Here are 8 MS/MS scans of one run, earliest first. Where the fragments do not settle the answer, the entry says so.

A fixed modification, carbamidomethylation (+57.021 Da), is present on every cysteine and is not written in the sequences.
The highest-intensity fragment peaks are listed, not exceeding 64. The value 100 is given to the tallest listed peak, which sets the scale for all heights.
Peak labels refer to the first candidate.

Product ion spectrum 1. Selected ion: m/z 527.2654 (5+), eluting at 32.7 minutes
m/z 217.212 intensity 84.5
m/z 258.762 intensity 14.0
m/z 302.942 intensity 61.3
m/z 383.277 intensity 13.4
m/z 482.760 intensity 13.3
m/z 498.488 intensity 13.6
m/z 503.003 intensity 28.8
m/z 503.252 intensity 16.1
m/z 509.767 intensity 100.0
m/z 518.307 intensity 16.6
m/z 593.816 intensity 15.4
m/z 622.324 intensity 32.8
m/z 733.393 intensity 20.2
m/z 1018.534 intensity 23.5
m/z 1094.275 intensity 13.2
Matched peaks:
518.307 y4
733.393 y6
1018.534 y9
509.767 y9(2+)
593.816 y11(2+)
622.324 y12(2+)
Top candidate: HGGSHQSSKWTPVGPAPSTSQSQKR [60%]

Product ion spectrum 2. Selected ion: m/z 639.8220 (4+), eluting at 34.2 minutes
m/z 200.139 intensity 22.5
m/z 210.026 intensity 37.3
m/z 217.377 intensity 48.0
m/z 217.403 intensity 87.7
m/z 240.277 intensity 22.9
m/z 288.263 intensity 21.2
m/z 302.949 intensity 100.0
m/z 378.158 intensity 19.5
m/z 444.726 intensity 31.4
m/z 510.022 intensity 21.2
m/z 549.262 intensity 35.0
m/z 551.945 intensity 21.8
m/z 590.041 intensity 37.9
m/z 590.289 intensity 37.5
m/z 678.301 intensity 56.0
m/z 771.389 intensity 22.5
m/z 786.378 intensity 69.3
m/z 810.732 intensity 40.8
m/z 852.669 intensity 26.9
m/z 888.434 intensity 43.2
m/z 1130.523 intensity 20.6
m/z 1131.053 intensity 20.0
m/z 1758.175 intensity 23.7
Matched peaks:
549.262 y5
678.301 y6
888.434 y8
444.726 y8(2+)
1130.523 y20(2+)
786.378 y21(3+)
200.139 b2
Top candidate: KAPSEASAQEQREKQPLEESASR [60%]

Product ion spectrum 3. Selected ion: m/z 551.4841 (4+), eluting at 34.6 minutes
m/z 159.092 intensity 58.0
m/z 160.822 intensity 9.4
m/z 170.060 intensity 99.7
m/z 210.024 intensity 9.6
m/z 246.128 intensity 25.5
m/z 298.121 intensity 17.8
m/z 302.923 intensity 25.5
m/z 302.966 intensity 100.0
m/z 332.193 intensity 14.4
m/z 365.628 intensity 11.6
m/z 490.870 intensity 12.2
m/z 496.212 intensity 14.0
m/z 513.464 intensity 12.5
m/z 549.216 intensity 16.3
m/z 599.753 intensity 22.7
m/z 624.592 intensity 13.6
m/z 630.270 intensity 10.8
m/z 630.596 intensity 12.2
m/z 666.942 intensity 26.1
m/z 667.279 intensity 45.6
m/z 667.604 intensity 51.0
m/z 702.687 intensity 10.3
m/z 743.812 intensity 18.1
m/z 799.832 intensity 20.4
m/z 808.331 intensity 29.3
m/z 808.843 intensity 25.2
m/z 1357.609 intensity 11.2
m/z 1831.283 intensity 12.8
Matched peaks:
332.193 y3
549.216 y9(2+)
599.753 y10(2+)
743.812 y12(2+)
496.212 y12(3+)
808.331 y13(2+)
630.270 y15(3+)
624.592 b14(3+)
667.279 b15(3+)
799.832 y13-NH3(2+)
298.121 b2-NH3
159.092 Imm-W
Top candidate: WQCIECKTCSSCRDQGK [90%]
Precursor error: -0.1 ppm | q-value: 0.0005 | Organism: Homo sapiens

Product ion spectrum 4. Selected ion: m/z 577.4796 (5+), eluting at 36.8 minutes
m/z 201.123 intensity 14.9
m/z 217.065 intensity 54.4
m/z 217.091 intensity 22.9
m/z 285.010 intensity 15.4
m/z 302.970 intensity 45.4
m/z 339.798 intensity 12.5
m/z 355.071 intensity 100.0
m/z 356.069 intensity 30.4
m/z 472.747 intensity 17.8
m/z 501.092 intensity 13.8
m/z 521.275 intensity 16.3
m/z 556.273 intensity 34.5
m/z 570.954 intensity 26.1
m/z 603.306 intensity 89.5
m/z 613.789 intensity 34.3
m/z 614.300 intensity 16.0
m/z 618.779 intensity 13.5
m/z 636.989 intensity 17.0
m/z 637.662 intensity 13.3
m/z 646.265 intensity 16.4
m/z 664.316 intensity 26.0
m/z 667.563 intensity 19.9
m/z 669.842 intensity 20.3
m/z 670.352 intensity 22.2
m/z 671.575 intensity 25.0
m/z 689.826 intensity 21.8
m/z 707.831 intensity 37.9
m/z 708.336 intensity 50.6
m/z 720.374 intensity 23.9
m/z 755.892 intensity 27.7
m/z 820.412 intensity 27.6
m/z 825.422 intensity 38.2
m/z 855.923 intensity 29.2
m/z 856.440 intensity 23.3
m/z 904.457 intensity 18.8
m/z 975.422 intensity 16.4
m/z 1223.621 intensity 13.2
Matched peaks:
669.842 y12(2+)
720.374 y13(2+)
755.892 y14(2+)
820.412 y15(2+)
855.923 y16(2+)
570.954 y16(3+)
904.457 y17(2+)
603.306 y17(3+)
636.989 y18(3+)
201.123 b2
975.422 b8
Top candidate: SLCREEAETPAEATGKPQRDEAGPQR [90%]
Precursor error: +1.4 ppm | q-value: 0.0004 | Organism: Homo sapiens

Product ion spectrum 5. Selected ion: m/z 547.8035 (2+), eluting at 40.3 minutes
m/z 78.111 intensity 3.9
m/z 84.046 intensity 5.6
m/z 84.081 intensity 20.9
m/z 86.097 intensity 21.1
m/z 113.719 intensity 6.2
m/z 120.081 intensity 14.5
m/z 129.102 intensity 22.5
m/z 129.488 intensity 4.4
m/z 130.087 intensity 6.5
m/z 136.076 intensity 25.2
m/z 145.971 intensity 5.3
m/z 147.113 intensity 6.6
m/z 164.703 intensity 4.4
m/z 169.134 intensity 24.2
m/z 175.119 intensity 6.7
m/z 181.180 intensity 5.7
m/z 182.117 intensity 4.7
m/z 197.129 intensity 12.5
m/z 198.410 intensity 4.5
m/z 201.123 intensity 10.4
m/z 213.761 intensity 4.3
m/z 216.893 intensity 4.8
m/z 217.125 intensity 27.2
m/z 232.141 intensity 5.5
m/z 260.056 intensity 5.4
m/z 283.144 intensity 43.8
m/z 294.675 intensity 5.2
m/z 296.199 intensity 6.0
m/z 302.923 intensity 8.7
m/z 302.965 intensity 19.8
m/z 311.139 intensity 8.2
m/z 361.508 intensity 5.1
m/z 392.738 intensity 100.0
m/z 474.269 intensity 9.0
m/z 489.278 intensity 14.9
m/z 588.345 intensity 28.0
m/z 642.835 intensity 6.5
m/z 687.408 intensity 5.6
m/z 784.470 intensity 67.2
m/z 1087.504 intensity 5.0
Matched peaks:
175.119 y1
232.141 y2
489.278 y4
588.345 y5
294.675 y5(2+)
687.408 y6
784.470 y7
392.738 y7(2+)
474.269 y8(2+)
311.139 b2
283.144 a2
169.134 internal PV-CO
197.129 internal PV
296.199 internal PVV
84.046 Imm-E-H2O
84.081 Imm-K-NH3
120.081 Imm-F
136.076 Imm-Y
Top candidate: FYPVVKEGR [99%]
Precursor error: +0.4 ppm | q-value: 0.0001 | Organism: Homo sapiens

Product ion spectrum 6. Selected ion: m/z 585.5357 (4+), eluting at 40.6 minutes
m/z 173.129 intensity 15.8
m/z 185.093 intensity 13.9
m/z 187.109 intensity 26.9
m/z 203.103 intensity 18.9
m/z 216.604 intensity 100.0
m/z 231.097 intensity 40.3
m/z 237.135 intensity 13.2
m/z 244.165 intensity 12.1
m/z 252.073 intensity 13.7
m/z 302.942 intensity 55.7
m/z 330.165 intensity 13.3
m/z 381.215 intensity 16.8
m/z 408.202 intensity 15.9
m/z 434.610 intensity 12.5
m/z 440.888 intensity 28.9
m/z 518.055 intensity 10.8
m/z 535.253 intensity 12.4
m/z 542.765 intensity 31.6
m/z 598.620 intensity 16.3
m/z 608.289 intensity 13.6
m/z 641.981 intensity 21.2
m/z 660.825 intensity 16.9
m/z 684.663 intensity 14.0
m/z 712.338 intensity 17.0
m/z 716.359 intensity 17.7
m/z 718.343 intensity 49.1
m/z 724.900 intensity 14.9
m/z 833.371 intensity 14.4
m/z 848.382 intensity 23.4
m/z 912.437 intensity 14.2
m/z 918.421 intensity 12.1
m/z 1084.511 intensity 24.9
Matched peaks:
381.215 y3
1084.511 y10
542.765 y10(2+)
660.825 y12(2+)
440.888 y12(3+)
718.343 y13(2+)
848.382 y15(2+)
912.437 y16(2+)
684.663 y18(3+)
187.109 b2
330.165 internal VTE
Top candidate: SVTEVKEMDVHTGSNSEKFSK [90%]
Precursor error: +1.1 ppm | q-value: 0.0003 | Organism: Homo sapiens

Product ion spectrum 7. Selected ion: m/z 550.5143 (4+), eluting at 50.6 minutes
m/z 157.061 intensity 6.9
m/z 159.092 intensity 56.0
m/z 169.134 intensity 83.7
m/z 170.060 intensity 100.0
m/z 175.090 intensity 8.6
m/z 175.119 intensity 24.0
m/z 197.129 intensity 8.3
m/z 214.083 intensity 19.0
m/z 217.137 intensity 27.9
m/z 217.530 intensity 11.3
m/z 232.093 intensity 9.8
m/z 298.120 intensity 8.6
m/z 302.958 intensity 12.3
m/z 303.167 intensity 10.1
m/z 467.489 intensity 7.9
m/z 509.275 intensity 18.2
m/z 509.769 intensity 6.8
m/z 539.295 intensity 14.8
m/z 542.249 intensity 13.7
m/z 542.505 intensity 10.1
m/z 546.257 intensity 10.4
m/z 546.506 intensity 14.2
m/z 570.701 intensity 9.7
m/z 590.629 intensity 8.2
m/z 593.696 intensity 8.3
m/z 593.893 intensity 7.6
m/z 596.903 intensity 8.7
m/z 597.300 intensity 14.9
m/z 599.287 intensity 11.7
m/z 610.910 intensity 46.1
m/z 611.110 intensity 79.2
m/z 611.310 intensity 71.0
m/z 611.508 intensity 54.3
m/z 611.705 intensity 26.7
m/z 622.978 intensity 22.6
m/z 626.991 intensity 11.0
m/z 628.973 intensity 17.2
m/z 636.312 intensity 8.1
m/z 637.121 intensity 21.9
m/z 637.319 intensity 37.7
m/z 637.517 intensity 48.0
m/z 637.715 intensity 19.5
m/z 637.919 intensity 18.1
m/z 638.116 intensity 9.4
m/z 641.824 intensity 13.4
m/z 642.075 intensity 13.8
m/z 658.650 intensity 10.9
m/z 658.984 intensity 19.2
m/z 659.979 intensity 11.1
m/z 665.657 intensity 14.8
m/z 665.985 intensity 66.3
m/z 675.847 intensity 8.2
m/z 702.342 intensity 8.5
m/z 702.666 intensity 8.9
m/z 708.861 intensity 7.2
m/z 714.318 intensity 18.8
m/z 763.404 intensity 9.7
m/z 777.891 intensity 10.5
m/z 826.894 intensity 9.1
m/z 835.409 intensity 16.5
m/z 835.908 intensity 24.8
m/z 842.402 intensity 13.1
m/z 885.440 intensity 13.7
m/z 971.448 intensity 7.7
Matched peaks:
599.287 y5
714.318 y6
842.402 y7
971.448 y8
763.404 y13(2+)
509.275 y13(3+)
885.440 y15(2+)
590.629 y15(3+)
628.973 y16(3+)
298.120 b2-NH3
546.257 precursor-NH3(4+)
159.092 Imm-W
546.506 precursor-NH3(4+) M+1
Top candidate: WQDEDGKKQLEKDFSSMK [90%]
Precursor error: -1.5 ppm | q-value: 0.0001 | Organism: Homo sapiens

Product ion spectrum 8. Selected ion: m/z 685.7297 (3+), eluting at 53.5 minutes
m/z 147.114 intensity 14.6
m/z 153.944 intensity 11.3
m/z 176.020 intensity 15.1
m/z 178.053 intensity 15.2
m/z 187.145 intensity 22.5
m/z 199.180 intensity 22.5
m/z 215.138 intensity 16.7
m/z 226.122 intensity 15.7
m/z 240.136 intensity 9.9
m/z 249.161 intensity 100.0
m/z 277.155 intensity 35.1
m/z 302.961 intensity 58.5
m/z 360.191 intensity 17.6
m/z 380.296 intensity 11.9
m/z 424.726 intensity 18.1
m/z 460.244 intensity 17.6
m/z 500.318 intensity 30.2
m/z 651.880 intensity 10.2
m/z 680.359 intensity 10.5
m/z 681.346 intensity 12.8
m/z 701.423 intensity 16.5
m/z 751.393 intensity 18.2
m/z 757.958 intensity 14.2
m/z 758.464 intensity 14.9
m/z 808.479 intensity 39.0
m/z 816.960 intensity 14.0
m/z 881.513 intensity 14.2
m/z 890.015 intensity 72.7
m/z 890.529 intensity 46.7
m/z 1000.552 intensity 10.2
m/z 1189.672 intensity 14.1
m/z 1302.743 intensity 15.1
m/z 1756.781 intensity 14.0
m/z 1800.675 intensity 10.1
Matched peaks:
147.114 y1
1189.672 y10
1302.743 y11
651.880 y11(2+)
701.423 y12(2+)
757.958 y13(2+)
808.479 y14(2+)
890.015 y15(2+)
277.155 b2
881.513 y15-NH3(2+)
249.161 a2
187.145 internal TL-CO
215.138 internal TL
758.464 y13(2+) M+1
Top candidate: YLYTLVITDKEKAEKLK [90%]
Precursor error: +0.5 ppm | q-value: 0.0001 | Organism: Homo sapiens

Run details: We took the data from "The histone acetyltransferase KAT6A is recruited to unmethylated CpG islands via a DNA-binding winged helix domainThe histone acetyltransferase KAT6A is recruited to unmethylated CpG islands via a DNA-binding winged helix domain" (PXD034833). Taxon: Homo sapiens. Recorded for this sample: strain: HEK293; material: cells; extract: FLAG immunoprecipitation. Protease used: trypsin. The spectra come from Q Exactive HF, and fragmentation was by HCD.